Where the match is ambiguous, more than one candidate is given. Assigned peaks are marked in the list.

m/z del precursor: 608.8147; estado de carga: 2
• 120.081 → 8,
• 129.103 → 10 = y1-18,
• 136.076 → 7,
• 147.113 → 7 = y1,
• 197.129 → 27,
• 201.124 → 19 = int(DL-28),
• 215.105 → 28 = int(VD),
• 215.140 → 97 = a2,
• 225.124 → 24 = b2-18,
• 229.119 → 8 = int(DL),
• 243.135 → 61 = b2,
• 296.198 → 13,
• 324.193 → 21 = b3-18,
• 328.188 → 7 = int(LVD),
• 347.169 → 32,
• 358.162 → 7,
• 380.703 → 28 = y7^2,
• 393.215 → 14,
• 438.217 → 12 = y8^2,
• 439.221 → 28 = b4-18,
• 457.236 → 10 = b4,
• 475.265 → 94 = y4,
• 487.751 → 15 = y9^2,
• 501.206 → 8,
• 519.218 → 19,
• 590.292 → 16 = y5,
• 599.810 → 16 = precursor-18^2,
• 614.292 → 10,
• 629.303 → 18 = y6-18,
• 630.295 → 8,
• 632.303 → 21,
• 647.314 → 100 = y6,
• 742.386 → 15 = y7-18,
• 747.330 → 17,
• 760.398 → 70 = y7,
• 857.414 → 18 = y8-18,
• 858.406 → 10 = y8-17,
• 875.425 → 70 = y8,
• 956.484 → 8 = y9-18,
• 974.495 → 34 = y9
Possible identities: {"ELVDLGDGRDK": 0.99}
Mods: none
Elemental formula: C50H85N15O20
Calculated mass: 1215.6095 Da
Mass error: +4.4 ppm
From protein: Spermatogenesis-associated protein 13 (SPATA13, Q96N96)

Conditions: Species of origin: Homo sapiens. Fragmentation = HCD.